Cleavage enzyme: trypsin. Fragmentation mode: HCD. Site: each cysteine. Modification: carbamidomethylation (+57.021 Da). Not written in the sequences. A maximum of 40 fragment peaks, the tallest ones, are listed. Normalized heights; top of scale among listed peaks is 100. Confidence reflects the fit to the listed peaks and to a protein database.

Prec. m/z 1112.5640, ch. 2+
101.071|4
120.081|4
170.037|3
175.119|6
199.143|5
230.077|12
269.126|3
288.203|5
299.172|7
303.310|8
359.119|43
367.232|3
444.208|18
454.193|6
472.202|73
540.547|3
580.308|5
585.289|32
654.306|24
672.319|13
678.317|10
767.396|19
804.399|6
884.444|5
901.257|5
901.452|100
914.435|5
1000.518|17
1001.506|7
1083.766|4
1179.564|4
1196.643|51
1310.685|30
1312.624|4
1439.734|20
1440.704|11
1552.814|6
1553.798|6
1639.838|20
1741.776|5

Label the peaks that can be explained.
y1+ (175.119); y2+ (288.203); y4+ (580.308); y6+ (804.399); y7+ (901.452); y8+ (1000.518); y10+ (1196.643); y11+ (1310.685); y12+ (1439.734); y13+ (1552.814); y14+ (1639.838); b3+ (359.119); b4+ (472.202); b5+ (585.289); b6+ (672.319); b4-H2O+ (454.193); b6-H2O+ (654.306); b7-H2O+ (767.396); a4+ (444.208); int. VV (199.143); int. DN (230.077)

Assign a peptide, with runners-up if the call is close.
[Acetyl]-SDNLLSLENPVVPSHYELR (confident)

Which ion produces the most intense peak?
The peak at m/z 901.452 is assigned to y7+, which represents the last 7 residues (PSHYELR), charge 1+.

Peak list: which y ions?
y1, y2, y4, y6, y7, y8, y10, y11, y12, y13 and y14.

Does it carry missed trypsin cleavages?
Zero missed sites.